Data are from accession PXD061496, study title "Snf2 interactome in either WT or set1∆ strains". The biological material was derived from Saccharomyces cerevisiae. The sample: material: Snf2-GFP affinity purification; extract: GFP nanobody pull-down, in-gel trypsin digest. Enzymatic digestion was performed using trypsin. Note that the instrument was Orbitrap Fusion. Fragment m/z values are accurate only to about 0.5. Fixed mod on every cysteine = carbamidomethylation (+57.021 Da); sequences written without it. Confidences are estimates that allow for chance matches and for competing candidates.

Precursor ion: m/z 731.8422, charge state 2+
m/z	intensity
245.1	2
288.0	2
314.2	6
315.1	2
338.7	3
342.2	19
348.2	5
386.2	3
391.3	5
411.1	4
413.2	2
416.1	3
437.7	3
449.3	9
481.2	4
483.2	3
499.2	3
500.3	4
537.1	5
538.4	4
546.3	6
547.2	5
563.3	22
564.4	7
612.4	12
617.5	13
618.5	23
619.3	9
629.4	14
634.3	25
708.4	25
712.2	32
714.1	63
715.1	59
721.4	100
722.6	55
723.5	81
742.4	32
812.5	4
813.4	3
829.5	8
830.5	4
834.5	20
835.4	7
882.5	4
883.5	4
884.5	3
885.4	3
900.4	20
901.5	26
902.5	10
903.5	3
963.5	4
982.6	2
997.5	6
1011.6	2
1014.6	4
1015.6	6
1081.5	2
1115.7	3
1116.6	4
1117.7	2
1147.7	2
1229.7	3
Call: ISNANEISANTNNT - 0.99
Molecular formula: C57H95N19O26
Monoisotopic mass: 1461.6696 Da
Error: +0.2 ppm
Intensity explained: 39%
Bond coverage: 9 of 13
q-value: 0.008
From protein: SWI/SNF global transcription activator complex subunit SWP82 (SWP82, P43554)
Protein positions: 249-262
Precursor neutral mass: 1461.670 Da
Termini: one end was not made by the enzyme
Order not fixed by the main ion series: I1-A4, N13-T14
Fragment ions:
m/z 348.2: y3 +NNT
m/z 449.3: y4 +T
m/z 563.3: y5 +N
m/z 634.3: y6 +A
m/z 721.4: y7 +S
m/z 834.5: y8 +I
m/z 963.5: y9 +E
m/z 386.2: b4
m/z 500.3: b5 +N
m/z 629.4: b6 +E
m/z 742.4: b7 +I
m/z 829.5: b8 +S
m/z 900.4: b9 +A
m/z 1014.6: b10 +N
m/z 1115.7: b11 +T
m/z 1229.7: b12 +N
m/z 546.3: y5-NH3
m/z 612.4: b6-NH3
m/z 812.5: b8-NH3
m/z 882.5: b9-H2O
m/z 883.5: b9-NH3
m/z 997.5: b10-NH3
m/z 564.4: y5 13C
m/z 830.5: b8 13C
m/z 835.4: y8 13C